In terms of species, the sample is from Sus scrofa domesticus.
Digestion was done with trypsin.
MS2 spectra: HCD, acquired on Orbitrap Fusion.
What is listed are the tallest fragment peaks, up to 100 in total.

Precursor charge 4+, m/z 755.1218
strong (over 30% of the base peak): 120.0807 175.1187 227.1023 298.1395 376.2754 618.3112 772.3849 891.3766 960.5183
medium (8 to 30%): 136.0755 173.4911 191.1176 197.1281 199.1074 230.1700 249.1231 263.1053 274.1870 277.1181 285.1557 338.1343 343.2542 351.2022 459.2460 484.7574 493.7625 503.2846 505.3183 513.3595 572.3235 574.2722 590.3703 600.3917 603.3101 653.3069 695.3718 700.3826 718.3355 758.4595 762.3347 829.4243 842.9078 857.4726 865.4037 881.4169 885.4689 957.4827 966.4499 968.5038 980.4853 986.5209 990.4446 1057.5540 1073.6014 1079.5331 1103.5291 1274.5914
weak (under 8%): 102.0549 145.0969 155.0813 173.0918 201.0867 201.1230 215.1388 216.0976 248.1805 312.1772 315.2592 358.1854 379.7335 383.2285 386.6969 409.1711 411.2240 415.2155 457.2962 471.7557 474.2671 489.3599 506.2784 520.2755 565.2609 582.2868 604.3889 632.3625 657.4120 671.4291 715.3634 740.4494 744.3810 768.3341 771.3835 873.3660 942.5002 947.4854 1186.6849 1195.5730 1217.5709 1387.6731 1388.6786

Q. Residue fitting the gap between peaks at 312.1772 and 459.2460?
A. The step is 147.0688; phenylalanine (F) has residue mass 147.0684 and matches it.

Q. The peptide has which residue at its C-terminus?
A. Arginine, symbol R.

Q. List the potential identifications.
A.
1. [TMT6plex]-IC[Carbamidomethyl]DPGLTAFEPEALGNLVEGMDFHR (99%)

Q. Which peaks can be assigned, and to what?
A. 618.3112 = b(3), 772.3849 = b(5), 120.0807 = F immonium, 298.1395 = internal-PEA, 891.3766 = y(7), 227.1023 = internal-EP, 175.1187 = y(1), 762.3347 = y(6), 230.1700 = tag ion, 459.2460 = y(3), 990.4446 = y(8), 1274.5914 = y(11), 885.4689 = b(6), 199.1074 = internal-EP-CO, 857.4726 = a(6), 343.2542 = b(1), 277.1181 = internal-FE, 1103.5291 = y(9), 968.5038 = b(7)-H2O, 1057.5540 = b(8), 503.2846 = b(2), 986.5209 = b(7), 842.9078 = y(15)^2+, 249.1231 = internal-FE-CO, 197.1281 = internal-LT-H2O, 574.2722 = y(4), 285.1557 = internal-LGN, 102.0549 = E immonium, 582.2868 = internal-PEALGN, 873.3660 = y(7)-H2O, 411.2240 = internal-PEAL, 173.0918 = internal-TA, 155.0813 = internal-PG, 312.1772 = y(2), 145.0969 = internal-TA-CO, 1217.5709 = y(10), 215.1388 = internal-LT, 1388.6786 = y(12) isotope, 315.2592 = a(1), 715.3634 = b(4), 1387.6731 = y(12), 201.0867 = internal-EA

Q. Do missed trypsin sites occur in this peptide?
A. No site was missed.

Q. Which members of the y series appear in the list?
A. y1, y2, y3, y4, y6, y7, y8, y9, y10, y11, y12 and y15.

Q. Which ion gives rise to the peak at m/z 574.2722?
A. m/z 574.2722 is identified as y(4), representing the last 4 residues (DFHR), charge 1+.

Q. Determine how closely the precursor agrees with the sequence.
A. Theoretical m/z = 755.1229, thus error = -1.5 ppm.